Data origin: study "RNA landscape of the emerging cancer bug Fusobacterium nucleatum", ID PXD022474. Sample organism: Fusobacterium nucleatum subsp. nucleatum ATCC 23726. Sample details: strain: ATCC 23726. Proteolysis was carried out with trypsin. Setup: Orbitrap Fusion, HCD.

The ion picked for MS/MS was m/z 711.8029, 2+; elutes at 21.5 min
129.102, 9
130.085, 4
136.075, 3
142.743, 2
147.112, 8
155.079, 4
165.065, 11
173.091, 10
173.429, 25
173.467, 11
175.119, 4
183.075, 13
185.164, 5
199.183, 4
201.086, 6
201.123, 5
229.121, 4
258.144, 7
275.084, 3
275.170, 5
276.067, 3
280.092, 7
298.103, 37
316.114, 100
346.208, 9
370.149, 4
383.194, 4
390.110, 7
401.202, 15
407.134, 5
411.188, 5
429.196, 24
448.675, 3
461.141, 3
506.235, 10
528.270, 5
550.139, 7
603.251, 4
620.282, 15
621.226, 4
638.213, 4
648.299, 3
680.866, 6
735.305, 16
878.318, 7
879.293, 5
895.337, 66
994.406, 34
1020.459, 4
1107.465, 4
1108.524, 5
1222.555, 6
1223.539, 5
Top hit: (ac)-ASDLVC(cam)DNC(cam)AQK - 90%
Calculated mass: 1421.5915 Da; Mass error: -0.2 ppm; Share of listed intensity explained: 72%; Bonds covered: 10 of 11; Protein: Ribosome biogenesis GTPase YqeH (yqeH, D5RCM8); Residues: 221-232; Species: Fusobacterium nucleatum; Precursor neutral mass: 1421.591 Da; Order not shown by the fragments: A1-S2
Assignments: 129.102 -> y1-H2O; 130.085 -> y1-NH3; 147.112 -> y1; 173.091 -> a2; 183.075 -> b2-H2O; 201.086 -> b2; 258.144 -> y2-NH3; 275.170 -> y2; 298.103 -> b3-H2O; 316.114 -> b3; 346.208 -> y3; 401.202 -> a4; 411.188 -> b4-H2O; 429.196 -> b4; 461.141 -> int. DNC(cam)A; 506.235 -> y4; 528.270 -> b5; 550.139 -> int. C(cam)DNC(cam); 603.251 -> y5-NH3; 620.282 -> y5; 735.305 -> y6; 878.318 -> y7-NH3; 895.337 -> y7; 994.406 -> y8